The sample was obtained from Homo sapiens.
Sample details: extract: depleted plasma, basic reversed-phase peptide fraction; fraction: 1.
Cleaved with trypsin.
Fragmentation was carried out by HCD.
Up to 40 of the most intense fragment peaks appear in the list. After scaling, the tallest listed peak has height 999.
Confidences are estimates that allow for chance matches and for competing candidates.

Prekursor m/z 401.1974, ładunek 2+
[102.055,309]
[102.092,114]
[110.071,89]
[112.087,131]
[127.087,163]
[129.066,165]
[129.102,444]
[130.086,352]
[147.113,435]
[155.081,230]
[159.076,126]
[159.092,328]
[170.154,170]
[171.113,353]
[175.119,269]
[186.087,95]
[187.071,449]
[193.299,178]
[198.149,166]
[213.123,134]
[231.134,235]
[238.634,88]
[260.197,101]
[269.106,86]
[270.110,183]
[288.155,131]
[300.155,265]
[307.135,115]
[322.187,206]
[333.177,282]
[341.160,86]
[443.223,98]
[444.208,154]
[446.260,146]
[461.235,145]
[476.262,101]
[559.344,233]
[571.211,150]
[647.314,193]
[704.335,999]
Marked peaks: 102.06: E immonium, 127.09: a2, 129.10: y1-H2O, 130.09: y1-NH3, 147.11: y1, 155.08: b2, 159.09: W immonium, 333.18: y3, 341.16: b3, 443.22: y4-H2O, 444.21: y4-NH3, 461.24: y4, 647.31: y5, 704.34: y6
Possible peptides:
- PGWQGEK (confidence 99%)
PTMs: none
Molecular formula: C36H52N10O11
Mass error: -1.8 ppm
Share of listed intensity explained: 48%
Cleavages seen: 5 of 6
Organism: Homo sapiens